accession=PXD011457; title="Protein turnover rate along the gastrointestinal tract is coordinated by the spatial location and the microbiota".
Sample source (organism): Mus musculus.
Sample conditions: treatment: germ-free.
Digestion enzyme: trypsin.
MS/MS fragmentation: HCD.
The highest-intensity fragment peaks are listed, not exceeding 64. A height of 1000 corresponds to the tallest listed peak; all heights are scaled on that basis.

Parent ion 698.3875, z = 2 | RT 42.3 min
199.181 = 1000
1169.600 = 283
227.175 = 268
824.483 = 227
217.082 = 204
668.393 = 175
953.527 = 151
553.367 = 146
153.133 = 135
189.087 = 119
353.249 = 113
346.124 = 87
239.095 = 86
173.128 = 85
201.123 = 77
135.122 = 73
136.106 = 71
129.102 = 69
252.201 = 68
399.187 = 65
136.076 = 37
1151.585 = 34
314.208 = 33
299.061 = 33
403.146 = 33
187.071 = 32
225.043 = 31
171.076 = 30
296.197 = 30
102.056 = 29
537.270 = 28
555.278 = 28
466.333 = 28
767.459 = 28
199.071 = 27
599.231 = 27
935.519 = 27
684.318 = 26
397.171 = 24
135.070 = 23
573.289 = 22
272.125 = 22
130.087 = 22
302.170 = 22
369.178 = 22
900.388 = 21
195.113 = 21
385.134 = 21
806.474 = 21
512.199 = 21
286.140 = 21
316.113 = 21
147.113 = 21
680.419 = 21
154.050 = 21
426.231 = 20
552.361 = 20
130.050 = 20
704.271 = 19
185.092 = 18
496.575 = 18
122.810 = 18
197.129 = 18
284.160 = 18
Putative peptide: LISEEGVDSLTVK(+6)
Est. probability: 0.99
PTMs: a heavy SILAC label on K13 | Formula: C54[13C]6H104N14O23 | Monoisotopic mass: 1394.7600 Da | Error: +0.3 ppm | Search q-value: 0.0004 | Source protein: Mitochondrial proton/calcium exchanger protein (Letm1, Q9Z2I0) | Position in protein: 360-372 | Observed mass: 1394.760 Da | Residues the ladder does not order: none
Peak labels: a2 199.181, y11 1169.600, b2 227.175, y8 824.483, int. SE 217.082, y6 668.393, y9 953.527, y5 553.367, y1 153.133, int. SE-CO 189.087, y3 353.249, int. SEE 346.124, int. IS-CO 173.128, int. IS 201.123, y1-H2O 135.122, y1-NH3 136.106, y2 252.201, y11-H2O 1151.585, b3 314.208, int. SEEG 403.146, int. EG 187.071, b3-H2O 296.197, immonium E 102.056, y4 466.333, y7 767.459, int. SE-H2O 199.071, y9-H2O 935.519, int. GVD 272.125, int. SLT 302.170, y8-H2O 806.474, int. EGV 286.140, int. EEG 316.113, int. SLT-H2O 284.160